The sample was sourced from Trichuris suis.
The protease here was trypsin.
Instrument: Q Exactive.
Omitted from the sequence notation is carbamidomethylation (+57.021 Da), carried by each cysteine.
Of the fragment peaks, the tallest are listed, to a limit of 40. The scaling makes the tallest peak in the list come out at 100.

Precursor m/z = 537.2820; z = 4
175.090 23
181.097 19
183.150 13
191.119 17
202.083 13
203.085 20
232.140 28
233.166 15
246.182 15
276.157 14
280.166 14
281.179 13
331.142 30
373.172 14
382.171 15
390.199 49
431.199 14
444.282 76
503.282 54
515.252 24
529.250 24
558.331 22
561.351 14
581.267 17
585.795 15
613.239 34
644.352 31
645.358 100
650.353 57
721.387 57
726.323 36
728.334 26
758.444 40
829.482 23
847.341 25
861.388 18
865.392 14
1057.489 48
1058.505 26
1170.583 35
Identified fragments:
246.18 → y2 +VK
444.28 → y4 +PT
558.33 → y5 +N
645.36 → y6 +S
758.44 → y7 +L
829.48 → y8 +A
203.09 → b2 +MA
331.14 → b3 +Q
847.34 → b7
1057.49 → b9 +PI
529.25 → b9 2+
1170.58 → b10 +I
585.80 → b10 2+
175.09 → a2
202.08 → internal SN
Sequence: MAQMNDRPIIFALSNPTVK
Estimated confidence: 99%
Alternatives: none
Modifications: none
Measured neutral mass: 2145.099 Da
Residues the ladder does not order: M1-A2, M4-R7, P8-I9, P16-T17, V18-K19